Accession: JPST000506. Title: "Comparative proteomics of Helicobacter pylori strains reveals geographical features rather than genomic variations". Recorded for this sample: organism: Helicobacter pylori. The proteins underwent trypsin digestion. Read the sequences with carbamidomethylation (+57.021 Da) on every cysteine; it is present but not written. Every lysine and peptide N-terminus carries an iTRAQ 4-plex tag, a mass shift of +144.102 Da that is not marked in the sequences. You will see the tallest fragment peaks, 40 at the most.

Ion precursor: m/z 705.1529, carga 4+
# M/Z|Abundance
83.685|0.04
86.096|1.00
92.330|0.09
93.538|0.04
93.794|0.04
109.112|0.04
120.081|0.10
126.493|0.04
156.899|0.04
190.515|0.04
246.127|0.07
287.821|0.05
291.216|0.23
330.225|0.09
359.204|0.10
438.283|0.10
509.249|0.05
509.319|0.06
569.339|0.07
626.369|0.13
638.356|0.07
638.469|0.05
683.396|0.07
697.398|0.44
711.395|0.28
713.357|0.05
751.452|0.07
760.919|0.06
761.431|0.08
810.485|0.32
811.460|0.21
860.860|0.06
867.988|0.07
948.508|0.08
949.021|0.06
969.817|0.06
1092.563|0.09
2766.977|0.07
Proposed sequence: DVPIGAIICITVGKPEDIEAFK (high, 99%)
Modifications: only the fixed ones; Elemental formula: C120[13C]9H213N28[15N]3O36S; Error: +3.6 ppm; Intensity explained: 75%; Observed mass: 2816.582 Da
Peaks accounted for:
86.096: imm L/I
120.081: imm F
291.216: y1+
330.225: GK internal
359.204: b2+
438.283: y2+
509.319: y3+
569.339: b4+
626.369: b5+
638.356: y4+
697.398: b6+
711.395: y10++
751.452: y5+
760.919: y11++
810.485: b7+
811.460: y12++
867.988: y13++
1092.563: y8+